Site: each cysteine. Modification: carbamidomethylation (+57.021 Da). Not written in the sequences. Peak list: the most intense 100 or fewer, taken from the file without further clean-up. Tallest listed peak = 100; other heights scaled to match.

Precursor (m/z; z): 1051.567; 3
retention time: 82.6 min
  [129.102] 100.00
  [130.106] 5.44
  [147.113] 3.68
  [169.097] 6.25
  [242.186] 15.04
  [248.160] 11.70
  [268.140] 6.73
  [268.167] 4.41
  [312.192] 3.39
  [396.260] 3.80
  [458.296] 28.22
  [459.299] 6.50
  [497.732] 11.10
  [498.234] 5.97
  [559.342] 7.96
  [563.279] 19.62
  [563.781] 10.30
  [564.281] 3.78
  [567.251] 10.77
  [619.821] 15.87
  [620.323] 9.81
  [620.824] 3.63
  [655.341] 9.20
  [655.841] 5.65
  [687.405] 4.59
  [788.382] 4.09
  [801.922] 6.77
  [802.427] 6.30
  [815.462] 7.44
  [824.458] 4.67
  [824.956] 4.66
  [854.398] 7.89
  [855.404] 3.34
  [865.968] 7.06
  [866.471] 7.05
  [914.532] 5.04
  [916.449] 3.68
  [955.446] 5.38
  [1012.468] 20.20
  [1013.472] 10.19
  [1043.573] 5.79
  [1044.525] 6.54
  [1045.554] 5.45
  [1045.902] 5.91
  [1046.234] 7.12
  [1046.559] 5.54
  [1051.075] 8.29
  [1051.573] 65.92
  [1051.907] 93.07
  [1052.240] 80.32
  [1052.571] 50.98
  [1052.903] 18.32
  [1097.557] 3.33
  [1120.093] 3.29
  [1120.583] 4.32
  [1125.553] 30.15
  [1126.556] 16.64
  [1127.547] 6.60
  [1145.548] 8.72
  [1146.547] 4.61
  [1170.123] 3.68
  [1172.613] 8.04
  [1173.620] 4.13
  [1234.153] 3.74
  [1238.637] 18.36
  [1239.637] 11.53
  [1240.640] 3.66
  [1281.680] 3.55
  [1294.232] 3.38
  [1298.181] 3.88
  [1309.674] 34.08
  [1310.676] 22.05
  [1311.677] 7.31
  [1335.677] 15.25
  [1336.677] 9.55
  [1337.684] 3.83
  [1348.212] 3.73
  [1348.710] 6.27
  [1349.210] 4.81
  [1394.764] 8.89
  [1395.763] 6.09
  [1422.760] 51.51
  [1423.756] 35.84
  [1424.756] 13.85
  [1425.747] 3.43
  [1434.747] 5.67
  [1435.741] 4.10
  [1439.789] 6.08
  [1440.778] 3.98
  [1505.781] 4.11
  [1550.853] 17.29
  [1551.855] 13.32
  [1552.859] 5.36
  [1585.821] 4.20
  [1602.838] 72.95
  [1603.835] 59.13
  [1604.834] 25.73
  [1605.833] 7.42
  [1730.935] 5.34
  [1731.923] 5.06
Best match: [-17.0265]-QRPSDTSVTGILALKPAVYEEVQQTPITK
P(correct): 0.99
Mods: cyclisation to pyroglutamate on the N-terminus; Calculated mass: 3151.6765 Da; Intensity explained: 70%; Cleavages seen: 23 of 28; From protein: Inter-alpha-trypsin inhibitor heavy chain 3b, tandem duplicate 1 (LOC127372346, A0A8P4KPX1); Residues: 842-870
Peak identities: [(129.102, "y1-H2O"), (130.106, "y1-H2O 13C"), (147.113, "y1"), (169.097, "internal PA"), (242.186, "internal LK"), (248.160, "y2"), (268.140, "b2"), (268.167, "internal PAV"), (312.192, "internal TPI"), (396.260, "internal KPAV"), (458.296, "y4"), (459.299, "y4 13C"), (497.732, "b10-H2O²⁺"), (498.234, "b10-H2O²⁺ 13C"), (559.342, "y5"), (563.279, "b11²⁺"), (563.781, "b11²⁺ 13C"), (564.281, "b11²⁺ 13C2"), (567.251, "b5"), (619.821, "b12²⁺"), (620.323, "b12²⁺ 13C"), (620.824, "b12²⁺ 13C2"), (655.341, "b13²⁺"), (655.841, "b13²⁺ 13C"), (687.405, "y6"), (801.922, "y14²⁺"), (802.427, "y14²⁺ 13C"), (815.462, "y7"), (824.458, "b16²⁺"), (824.956, "b16²⁺ 13C"), (854.398, "b8"), (855.404, "b8 13C"), (865.968, "y15²⁺"), (866.471, "y15²⁺ 13C"), (914.532, "y8"), (955.446, "b9"), (1012.468, "b10"), (1013.472, "b10 13C"), (1043.573, "y9"), (1045.554, "p-H2O³⁺"), (1097.557, "a11"), (1120.093, "b21²⁺"), (1125.553, "b11"), (1126.556, "b11 13C"), (1172.613, "y10"), (1173.620, "y10 13C"), (1238.637, "b12"), (1239.637, "b12 13C"), (1240.640, "b12 13C2"), (1281.680, "a13"), (1309.674, "b13"), (1310.676, "b13 13C"), (1311.677, "b13 13C2"), (1335.677, "y11"), (1336.677, "y11 13C"), (1337.684, "y11 13C2"), (1348.212, "b25²⁺"), (1348.710, "b25²⁺ 13C"), (1349.210, "b25²⁺ 13C2"), (1394.764, "y26²⁺"), (1422.760, "b14"), (1423.756, "b14 13C"), (1424.756, "b14 13C2"), (1425.747, "b14 13C3"), (1434.747, "y12"), (1435.741, "y12 13C"), (1505.781, "y13"), (1550.853, "b15"), (1551.855, "b15 13C"), (1552.859, "b15 13C2"), (1585.821, "y14-NH3"), (1602.838, "y14"), (1603.835, "y14 13C"), (1604.834, "y14 13C2"), (1605.833, "y14 13C3"), (1730.935, "y15")]

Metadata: Organism(s): Dicentrarchus labrax. Experimental condition: material: blood serum. Digestion protease: trypsin. Recorded on Orbitrap Exploris 480.